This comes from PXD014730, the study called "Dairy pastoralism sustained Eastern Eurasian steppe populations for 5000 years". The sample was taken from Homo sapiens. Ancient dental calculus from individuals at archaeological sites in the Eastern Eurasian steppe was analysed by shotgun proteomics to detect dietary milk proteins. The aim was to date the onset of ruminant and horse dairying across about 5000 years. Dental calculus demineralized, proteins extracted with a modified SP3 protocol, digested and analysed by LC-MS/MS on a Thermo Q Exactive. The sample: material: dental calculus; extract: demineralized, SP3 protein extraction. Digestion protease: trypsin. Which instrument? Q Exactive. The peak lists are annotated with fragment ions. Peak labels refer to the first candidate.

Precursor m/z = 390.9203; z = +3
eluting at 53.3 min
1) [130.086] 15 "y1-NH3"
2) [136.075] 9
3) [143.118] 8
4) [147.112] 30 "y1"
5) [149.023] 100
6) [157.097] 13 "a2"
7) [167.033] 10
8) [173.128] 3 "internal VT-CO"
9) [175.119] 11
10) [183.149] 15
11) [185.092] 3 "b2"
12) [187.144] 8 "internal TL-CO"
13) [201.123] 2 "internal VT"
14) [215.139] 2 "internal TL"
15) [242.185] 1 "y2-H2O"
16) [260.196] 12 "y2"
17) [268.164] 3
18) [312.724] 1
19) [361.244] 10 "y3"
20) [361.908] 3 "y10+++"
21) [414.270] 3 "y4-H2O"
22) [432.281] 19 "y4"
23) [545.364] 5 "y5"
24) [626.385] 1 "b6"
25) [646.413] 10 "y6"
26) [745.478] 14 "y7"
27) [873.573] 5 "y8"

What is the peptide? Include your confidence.
  SPIKVTLATLK, almost certain, 99%